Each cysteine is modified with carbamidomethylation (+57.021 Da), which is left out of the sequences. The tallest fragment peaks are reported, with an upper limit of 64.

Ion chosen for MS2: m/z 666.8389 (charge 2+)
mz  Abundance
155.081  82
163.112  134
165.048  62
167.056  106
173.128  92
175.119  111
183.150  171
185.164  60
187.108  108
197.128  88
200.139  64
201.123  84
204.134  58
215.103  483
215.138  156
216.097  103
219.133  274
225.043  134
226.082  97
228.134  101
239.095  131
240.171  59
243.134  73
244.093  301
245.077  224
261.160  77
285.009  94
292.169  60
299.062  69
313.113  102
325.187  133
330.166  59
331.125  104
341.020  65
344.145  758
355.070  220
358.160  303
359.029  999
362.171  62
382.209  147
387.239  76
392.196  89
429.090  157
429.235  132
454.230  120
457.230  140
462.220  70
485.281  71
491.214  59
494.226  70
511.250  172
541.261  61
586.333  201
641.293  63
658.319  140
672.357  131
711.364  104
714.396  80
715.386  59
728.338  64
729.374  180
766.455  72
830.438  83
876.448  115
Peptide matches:
1. VDEIFGPINESL, confident
Modified residues: none
Chemical formula: C60H93N13O21
Error: +1.8 ppm
Explained intensity: 41%
Cleavages seen: 7 of 11
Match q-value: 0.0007
Specificity: one end was not made by the enzyme
Fragment matches:
- a2, 187.108
- y2-H2O, 201.123
- b2, 215.103
- y2, 219.133
- internal NES-H2O, 313.113
- internal PIN, 325.187
- y3-H2O, 330.166
- internal NES, 331.125
- b3, 344.145
- internal DEI, 358.160
- internal GPIN, 382.209
- a4, 429.235
- internal PINE, 454.230
- b4, 457.230
- y4, 462.220
- internal PINES, 541.261
- precursor-NH3++, 658.319
- y6, 672.357
- y7-H2O, 711.364
- y7, 729.374
- y8, 876.448

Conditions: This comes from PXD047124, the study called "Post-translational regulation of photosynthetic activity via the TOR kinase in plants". Sample from Nicotiana benthamiana. Conditions of this sample: material: leaf; treatment: AZD-8055 (TOR inhibitor); dose: 10 µM. Proteins were digested with trypsin. Fragmentation by HCD; spectra measured on Q Exactive.